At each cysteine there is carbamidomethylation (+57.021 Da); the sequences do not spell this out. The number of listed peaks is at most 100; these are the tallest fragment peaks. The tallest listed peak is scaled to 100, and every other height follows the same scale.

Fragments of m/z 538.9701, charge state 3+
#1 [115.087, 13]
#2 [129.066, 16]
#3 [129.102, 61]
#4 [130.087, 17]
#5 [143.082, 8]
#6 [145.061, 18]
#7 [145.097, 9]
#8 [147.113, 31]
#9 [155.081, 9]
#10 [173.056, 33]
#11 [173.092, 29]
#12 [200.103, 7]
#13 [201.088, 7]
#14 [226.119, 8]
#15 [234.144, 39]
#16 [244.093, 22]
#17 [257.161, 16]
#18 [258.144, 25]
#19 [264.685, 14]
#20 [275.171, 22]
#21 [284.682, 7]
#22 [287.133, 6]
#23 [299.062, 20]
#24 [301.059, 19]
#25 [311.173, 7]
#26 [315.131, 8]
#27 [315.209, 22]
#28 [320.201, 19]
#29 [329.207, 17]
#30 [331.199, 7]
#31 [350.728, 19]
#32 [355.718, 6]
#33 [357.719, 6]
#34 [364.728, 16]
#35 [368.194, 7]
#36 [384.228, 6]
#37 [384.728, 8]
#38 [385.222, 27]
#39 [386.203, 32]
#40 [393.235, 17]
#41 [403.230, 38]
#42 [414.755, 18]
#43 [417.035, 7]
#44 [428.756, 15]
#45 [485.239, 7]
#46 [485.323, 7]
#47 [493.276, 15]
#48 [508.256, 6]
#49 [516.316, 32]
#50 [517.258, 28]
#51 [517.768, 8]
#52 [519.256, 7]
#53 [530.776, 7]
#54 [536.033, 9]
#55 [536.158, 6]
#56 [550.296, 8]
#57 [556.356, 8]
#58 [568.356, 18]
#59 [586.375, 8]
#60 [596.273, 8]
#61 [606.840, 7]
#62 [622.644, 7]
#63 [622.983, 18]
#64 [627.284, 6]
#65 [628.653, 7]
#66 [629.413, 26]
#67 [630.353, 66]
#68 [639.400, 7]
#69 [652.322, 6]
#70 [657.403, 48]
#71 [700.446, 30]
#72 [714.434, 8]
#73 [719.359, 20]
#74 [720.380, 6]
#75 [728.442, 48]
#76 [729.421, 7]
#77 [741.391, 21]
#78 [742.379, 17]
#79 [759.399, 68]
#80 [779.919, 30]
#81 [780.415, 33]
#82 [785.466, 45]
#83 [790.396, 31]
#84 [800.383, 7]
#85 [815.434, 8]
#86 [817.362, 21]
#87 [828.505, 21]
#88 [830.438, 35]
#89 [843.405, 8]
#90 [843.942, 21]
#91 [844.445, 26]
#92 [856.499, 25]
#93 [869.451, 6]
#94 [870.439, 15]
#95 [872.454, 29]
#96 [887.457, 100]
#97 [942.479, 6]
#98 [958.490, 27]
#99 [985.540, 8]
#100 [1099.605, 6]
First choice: KRTVTAAGAENIQQK, probability 99%
Mass error: +2.2 ppm; Bonds covered: 11 of 14; Protein match: Sister chromatid cohesion protein PDS5 homolog A (PDS5A, Q29RF7); Location: 1238-1252; Protein's organism: Homo sapiens
Peak assignments: 115.09 -> internal-AA-CO, 129.07 -> internal-AG, 129.10 -> y1-H2O, 130.09 -> y1-NH3, 143.08 -> internal-AA, 145.10 -> internal-TA-CO, 147.11 -> y1, 155.08 -> internal-TA-H2O, 173.09 -> internal-TA, 200.10 -> internal-AAG, 201.09 -> internal-AE, 244.09 -> internal-EN, 257.16 -> y2-H2O, 258.14 -> y2-NH3, 275.17 -> y2, 284.68 -> b5-H2O²⁺, 315.13 -> internal-AEN, 320.20 -> b6-H2O²⁺, 329.21 -> b6²⁺, 355.72 -> b7-H2O²⁺, 364.73 -> b7²⁺, 384.23 -> b8-H2O²⁺, 384.73 -> b8-NH3²⁺, 385.22 -> y3-H2O, 386.20 -> y3-NH3, 393.24 -> b8²⁺, 403.23 -> y3, 428.76 -> b9²⁺, 485.24 -> internal-ENIQ, 485.32 -> b4, 493.28 -> b10²⁺, 516.32 -> y4, 550.30 -> b11²⁺, 568.36 -> b5-H2O, 586.38 -> b5, 606.84 -> b12²⁺, 629.41 -> a6, 630.35 -> y5, 639.40 -> b6-H2O, 657.40 -> b6, 700.45 -> a7, 728.44 -> b7, 741.39 -> y6-H2O, 742.38 -> y6-NH3, 759.40 -> y6, 785.47 -> b8, 828.51 -> a9, 830.44 -> y7, 856.50 -> b9, 869.45 -> y8-H2O, 870.44 -> y8-NH3, 887.46 -> y8, 958.49 -> y9, 985.54 -> b10

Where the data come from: This sample is of Homo sapiens origin. The sample: strain: U2OS; treatment: hydroxyurea; time: 2 h; extract: His10-SUMO-2 conjugate purification (denaturing). Digested with trypsin. Fragmentation was carried out by HCD.